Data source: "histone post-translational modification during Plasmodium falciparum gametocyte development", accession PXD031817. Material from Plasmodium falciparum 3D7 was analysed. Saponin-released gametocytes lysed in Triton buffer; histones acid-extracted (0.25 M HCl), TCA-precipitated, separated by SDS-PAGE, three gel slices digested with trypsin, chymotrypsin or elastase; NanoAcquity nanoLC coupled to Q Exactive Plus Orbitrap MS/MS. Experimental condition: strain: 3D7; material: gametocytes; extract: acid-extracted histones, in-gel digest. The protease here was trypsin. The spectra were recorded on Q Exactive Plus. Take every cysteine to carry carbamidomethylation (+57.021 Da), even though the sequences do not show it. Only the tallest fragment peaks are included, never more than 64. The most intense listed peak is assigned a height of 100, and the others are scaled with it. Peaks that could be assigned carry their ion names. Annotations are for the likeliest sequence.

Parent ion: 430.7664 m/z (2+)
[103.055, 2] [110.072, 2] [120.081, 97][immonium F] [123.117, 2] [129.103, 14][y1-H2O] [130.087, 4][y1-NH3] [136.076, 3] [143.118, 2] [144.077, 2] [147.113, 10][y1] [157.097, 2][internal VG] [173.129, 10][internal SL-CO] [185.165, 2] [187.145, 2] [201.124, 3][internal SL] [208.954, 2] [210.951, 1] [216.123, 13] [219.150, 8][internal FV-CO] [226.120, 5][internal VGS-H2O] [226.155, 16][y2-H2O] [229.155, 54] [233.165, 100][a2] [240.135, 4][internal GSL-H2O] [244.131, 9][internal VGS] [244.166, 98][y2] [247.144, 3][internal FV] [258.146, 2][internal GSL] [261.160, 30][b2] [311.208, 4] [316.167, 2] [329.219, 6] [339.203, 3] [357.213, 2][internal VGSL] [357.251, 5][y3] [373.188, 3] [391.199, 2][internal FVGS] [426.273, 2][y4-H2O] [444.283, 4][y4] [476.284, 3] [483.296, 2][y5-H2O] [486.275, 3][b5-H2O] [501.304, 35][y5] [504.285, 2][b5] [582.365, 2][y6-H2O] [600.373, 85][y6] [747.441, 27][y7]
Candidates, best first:
1. LFVGSLPK, probability 99%
PTMs: none | Formula: C42H69N9O10 | Mass error: +1.7 ppm | Bond coverage: 7 of 7 | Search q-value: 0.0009 | Observed mass: 859.518 Da | Stretches of unproven order: none